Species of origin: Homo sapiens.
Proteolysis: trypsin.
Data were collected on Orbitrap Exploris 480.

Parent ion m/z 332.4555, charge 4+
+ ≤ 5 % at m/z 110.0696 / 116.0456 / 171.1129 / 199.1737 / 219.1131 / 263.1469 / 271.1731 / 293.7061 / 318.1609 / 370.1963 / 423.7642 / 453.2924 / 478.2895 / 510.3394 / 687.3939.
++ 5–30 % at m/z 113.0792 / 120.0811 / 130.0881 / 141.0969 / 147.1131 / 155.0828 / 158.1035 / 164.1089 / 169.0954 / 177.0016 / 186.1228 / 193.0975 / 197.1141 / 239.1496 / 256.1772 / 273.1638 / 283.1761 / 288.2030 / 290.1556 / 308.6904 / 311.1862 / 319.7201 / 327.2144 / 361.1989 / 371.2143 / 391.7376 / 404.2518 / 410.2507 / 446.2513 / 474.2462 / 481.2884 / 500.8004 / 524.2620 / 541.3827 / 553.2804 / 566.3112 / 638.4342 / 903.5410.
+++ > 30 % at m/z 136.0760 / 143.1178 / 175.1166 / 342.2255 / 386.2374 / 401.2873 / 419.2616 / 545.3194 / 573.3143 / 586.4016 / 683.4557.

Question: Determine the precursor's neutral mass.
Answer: M = (m/z − 1.00728) × 4 = 1325.793 Da.

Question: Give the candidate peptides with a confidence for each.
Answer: AVRPGYPK[Carbamidomethyl]LIR
Est. probability: 0.90
Runners-up: none close

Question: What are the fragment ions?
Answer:
ion	m/z
Y immonium	136.0760
y3	401.2873
y5	683.4557
y10 3+	419.2616
y4	586.4016
a2	143.1178
y1	175.1166
y9 3+	386.2374
int VRPG	410.2507
y2	288.2030
int RPGY	474.2462
b5	481.2884
y8 2+	500.8004
int VR	256.1772
int PG	155.0828
y7	903.5410
int PK[Carbamidomethyl]	283.1761
b3	327.2144
b3 2+	164.1089
b2	171.1129
y2-NH3	271.1731
a5	453.2924
y6 2+	423.7642
y4 2+	293.7061

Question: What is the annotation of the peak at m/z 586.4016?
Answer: The ion at m/z 586.4016 is y4, corresponding to the last 4 residues (KLIR), charge 1+.

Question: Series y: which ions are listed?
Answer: y1, y2, y3, y4, y5, y6, y7, y8, y9 and y10.

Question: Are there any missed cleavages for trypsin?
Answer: Count: 0.

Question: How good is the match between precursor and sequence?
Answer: Calculation gives m/z 332.4556, hence an error of -0.2 ppm.